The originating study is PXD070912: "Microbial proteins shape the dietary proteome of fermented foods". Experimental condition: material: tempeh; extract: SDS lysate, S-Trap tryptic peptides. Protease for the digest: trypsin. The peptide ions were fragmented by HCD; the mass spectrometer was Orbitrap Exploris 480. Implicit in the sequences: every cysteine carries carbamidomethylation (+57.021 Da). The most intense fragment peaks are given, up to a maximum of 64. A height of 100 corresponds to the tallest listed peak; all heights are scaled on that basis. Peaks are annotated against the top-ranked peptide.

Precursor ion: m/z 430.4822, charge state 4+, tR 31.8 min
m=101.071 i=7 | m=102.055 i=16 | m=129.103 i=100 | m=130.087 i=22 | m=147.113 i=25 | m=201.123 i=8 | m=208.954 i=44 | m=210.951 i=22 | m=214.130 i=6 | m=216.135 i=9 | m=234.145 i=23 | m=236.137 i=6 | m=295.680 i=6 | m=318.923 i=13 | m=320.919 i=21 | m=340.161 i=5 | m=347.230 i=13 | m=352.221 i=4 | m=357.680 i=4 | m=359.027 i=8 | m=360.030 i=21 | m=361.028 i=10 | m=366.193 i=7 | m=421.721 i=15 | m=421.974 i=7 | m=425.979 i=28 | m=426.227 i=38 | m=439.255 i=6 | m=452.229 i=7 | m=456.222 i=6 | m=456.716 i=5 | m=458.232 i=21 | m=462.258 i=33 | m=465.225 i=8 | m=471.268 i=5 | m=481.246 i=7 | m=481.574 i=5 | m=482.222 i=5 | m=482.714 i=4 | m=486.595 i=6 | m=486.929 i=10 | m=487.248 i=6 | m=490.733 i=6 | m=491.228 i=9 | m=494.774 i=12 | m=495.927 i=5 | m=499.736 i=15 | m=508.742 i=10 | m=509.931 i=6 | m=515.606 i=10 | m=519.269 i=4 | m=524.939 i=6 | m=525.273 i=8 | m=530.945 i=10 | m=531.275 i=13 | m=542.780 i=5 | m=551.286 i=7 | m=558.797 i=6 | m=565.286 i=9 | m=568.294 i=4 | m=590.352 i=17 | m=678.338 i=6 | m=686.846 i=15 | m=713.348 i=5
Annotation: 147.11 [y1 +K]; 234.15 [y2 +S]; 347.23 [y3 +I]; 462.26 [y4 +D]; 590.35 [y5 +K]; 295.68 [y5^2]; 352.22 [y6^2 +L]; 439.26 [y8^2 +SS]; 214.13 [b2 +GR]; 471.27 [b4 +KE]; 236.14 [b4^2]; 357.68 [b6^2 +NE]; 465.23 [b8^2 +QS]; 508.74 [b9^2 +S]; 565.29 [b10^2 +L]; 686.85 [b12^2 +KD]; 458.23 [b12^3]; 495.93 [b13^3 +I]; 524.94 [b14^3 +S]; 129.10 [y1-H2O]; 130.09 [y1-NH3]; 216.14 [y2-H2O]; 494.77 [y9-NH3^2]; 558.80 [y10-H2O^2]; 456.22 [b8-H2O^2]; 456.72 [b8-NH3^2]; 499.74 [b9-H2O^2]; 678.34 [b12-NH3^2]; 425.98 [prec-H2O^4]; 426.23 [prec-NH3^4]; 201.12 [internal SL]; 101.07 [imm(Q)]; 102.06 [imm(E)]; 525.27 [b14^3 M+1]
Possible identities:
1. GRKENEQSSLKDISK (99%)
Monoisotopic mass: 1717.8959 Da | Matched intensity: 63% | Bond coverage: 11 of 14 | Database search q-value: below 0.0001